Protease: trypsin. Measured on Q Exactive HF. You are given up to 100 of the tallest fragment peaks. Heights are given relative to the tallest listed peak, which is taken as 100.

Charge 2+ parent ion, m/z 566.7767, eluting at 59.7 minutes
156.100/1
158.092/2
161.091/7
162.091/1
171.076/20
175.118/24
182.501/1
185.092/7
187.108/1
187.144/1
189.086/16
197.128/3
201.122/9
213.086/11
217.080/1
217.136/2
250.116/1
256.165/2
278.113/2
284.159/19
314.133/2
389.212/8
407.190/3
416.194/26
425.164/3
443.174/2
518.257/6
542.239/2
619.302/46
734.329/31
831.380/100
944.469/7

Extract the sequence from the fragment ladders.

The precursor is at m/z 566.7767, its charge is 2+, and its neutral mass is 1131.539 Da.

In the y series, reading runs from the C-terminus and begins at water plus a proton (19.018):
y1 175.118: +156.100 = R
y3 389.212: +214.094 = tentatively D + V, order unknown
y4 518.257: +129.045 = E
y5 619.302: +101.045 = T
y6 734.329: +115.027 = D
y7 831.380: +97.051 = P
y8 944.469: +113.089 = L/I
How far from the last y ion to MH+? 188.08 = tentatively G + M, or S + T, order unknown

Partial sequence: <gap 188.08>LPDTE<gap 214.094>R. L stands for leucine or isoleucine, which have the same mass.

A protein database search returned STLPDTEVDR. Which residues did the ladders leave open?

ST weighs 188.080, for the gap of 188.08.
VD weighs 214.095, for the gap of 214.094.
The whole peptide comes to 1131.541 Da, against 1131.539 measured.

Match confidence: secure
Interpreted peaks:
158.092: y1-NH3
161.091: a2
171.076: b2-H2O
175.118: y1
185.092: PD-CO internal
189.086: b2
213.086: PD internal
217.080: DT internal
284.159: b3-H2O
314.133: PDT internal
389.212: y3
407.190: y7-H2O 2+
416.194: y7 2+
443.174: PDTE internal
518.257: y4
619.302: y5
734.329: y6
831.380: y7
944.469: y8